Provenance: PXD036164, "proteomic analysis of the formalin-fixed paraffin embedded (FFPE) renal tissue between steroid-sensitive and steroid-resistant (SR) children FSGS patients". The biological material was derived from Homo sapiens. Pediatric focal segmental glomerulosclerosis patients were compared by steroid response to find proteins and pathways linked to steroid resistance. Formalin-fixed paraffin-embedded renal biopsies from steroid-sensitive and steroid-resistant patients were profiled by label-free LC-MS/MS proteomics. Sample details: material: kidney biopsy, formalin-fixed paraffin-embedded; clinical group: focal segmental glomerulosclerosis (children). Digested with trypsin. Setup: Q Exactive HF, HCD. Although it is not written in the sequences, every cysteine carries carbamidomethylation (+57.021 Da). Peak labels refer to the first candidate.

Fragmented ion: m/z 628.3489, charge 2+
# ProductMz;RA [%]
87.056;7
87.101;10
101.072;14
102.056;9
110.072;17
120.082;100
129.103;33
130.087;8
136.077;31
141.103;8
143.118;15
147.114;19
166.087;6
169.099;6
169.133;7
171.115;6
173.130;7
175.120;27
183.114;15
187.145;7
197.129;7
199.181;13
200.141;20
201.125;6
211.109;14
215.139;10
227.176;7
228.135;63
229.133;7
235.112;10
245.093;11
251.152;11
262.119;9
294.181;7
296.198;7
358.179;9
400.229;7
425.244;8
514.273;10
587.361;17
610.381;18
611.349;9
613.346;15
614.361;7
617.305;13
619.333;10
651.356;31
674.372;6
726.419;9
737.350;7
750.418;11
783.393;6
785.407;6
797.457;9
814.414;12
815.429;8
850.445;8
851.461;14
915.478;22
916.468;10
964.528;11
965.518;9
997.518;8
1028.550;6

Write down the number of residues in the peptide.
It contains 10 residues.

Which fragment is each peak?
y1 at 147.11, y2 at 294.18, y5 at 651.36, y6 at 814.41, y7 at 915.48, y8 at 1028.55, b2 at 228.14, y1-H2O at 129.10, y1-NH3 at 130.09, y5-CH4SO at 587.36, y6-CH4SO at 750.42, b2-NH3 at 211.11, b4-NH3 at 425.24, a2 at 200.14, precursor-H2O^2 at 619.33, internal IT-CO at 187.15, internal IT-H2O at 197.13, internal IT at 215.14, internal PM(ox)L at 358.18, N immonium at 87.06, F immonium at 120.08, Y immonium at 136.08

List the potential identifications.
  LNITYPM(ox)LFK, probability 99%

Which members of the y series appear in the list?
y1, y2, y5, y6, y7 and y8.

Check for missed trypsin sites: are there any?
The peptide contains none.

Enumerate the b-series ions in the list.
b2.